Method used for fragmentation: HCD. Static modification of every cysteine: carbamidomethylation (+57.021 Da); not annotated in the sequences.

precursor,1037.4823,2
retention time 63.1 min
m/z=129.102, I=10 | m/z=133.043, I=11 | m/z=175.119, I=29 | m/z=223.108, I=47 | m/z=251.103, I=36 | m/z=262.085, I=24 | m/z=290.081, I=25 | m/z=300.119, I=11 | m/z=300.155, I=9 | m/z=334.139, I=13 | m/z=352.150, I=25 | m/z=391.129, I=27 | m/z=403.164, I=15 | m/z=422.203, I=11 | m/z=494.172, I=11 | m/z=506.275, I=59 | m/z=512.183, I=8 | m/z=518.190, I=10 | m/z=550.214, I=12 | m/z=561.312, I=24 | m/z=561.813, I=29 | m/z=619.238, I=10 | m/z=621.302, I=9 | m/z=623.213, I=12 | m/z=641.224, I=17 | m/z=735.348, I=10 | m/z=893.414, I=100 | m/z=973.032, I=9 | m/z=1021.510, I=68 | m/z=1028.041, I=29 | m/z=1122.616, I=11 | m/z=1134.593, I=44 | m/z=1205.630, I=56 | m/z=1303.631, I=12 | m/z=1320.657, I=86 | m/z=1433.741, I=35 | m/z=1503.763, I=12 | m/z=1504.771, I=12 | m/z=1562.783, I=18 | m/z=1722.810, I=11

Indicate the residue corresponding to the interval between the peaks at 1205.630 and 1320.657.
Subtraction gives 115.027, which matches the residue mass of aspartate (D) (115.027).

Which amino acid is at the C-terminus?
It is arginine (R).

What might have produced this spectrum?
SYTCEIDALKGTNDSLMR
Assignment confidence: 0.99
Runners-up: -

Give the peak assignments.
[(133.043, "imm C(cam)"), (175.119, "y1"), (223.108, "a2"), (251.103, "b2"), (262.085, "int. TC"), (290.081, "int. CE"), (300.155, "int. IDA"), (334.139, "b3-H2O"), (352.150, "b3"), (391.129, "int. TCE"), (403.164, "int. CEI"), (494.172, "b4-H2O"), (506.275, "y4"), (512.183, "b4"), (518.190, "int. CEID"), (621.302, "y5"), (623.213, "b5-H2O"), (641.224, "b5"), (735.348, "y6"), (893.414, "y8"), (1021.510, "y9"), (1134.593, "y10"), (1205.630, "y11"), (1303.631, "y12-NH3"), (1320.657, "y12"), (1433.741, "y13"), (1562.783, "y14"), (1722.810, "y15")]

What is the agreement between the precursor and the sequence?
From the calculated m/z, 1037.4826, an error of -0.3 ppm follows.